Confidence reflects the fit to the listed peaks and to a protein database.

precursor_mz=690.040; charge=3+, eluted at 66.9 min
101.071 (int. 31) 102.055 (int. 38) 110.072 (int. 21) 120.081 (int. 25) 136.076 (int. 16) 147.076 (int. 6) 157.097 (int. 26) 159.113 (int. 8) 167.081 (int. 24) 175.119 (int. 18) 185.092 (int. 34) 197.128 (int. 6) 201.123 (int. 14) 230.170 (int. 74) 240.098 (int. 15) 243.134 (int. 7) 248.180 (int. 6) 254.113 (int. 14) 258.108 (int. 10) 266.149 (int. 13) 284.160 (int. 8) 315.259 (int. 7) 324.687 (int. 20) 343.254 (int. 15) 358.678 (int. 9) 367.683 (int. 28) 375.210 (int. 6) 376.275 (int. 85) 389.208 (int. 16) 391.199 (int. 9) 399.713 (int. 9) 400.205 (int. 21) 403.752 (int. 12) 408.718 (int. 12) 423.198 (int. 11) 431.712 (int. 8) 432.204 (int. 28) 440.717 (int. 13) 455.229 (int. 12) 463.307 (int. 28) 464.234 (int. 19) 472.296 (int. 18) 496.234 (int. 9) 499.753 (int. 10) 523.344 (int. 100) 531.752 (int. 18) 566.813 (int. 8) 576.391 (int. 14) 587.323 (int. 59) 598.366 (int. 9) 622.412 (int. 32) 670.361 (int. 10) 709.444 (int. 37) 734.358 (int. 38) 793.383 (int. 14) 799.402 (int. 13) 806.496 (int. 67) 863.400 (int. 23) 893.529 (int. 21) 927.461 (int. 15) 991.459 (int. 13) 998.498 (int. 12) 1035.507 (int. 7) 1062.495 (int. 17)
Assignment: (+229.16)-LEDM(+15.99)EQALSPSVFK(+229.16)
Assignment confidence: confident
Modified residues: a TMT 6/10/11-plex tag on the N-terminus, oxidation on M4 and a TMT 6/10/11-plex tag on K14
Elemental formula: C86[13C]8H152N18[15N]2O29S
Calculated monoisotopic mass: 2067.0964 Da
Intensity explained: 67%
Backbone bonds with an ion: 13 of 13
Organism: Homo sapiens
Assignments: Imm-Q at 101.071; Imm-E at 102.055; Imm-F at 120.081; SP-CO internal at 157.097; SP-H2O internal at 167.081; SP internal at 185.092; LS internal at 201.123; whole tag at 230.170; EQ-H2O internal at 240.098; EQ internal at 258.108; PSV-H2O internal at 266.149; PSV internal at 284.160; a_1 at 315.259; b_1 at 343.254; y_1 at 376.275; y_5^2 at 403.752; b_2 at 472.296; y_2 at 523.344; b_3 at 587.323; y_3 at 622.412; b_4-CH4SO at 670.361; y_4 at 709.444; b_4 at 734.358; b_5-CH4SO at 799.402; y_5 at 806.496; b_5 at 863.400; y_6 at 893.529; b_6-CH4SO at 927.461; b_6 at 991.459; b_7-CH4SO at 998.498; b_7 at 1062.495

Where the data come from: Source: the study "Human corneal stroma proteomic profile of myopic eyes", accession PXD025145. The biological material was derived from Homo sapiens. Cross-sectional case-control study comparing the corneal stroma proteome of eyes with low versus high myopia, using lenticules removed during small incision lenticule extraction surgery. Nine eyes per group were pooled into three mixtures per group, labelled with TMT and analysed together in one multiplex split into fractions; key proteins were validated by PRM. Recorded for this sample: run type: fraction series; material: corneal stroma tissue (surgical lenticule); clinical group: myopia; tmt channels: low myopia (3 pools) and high myopia (3 pools); fraction: fraction 5. Protease: trypsin. Instrument: Q Exactive (fragmentation by HCD).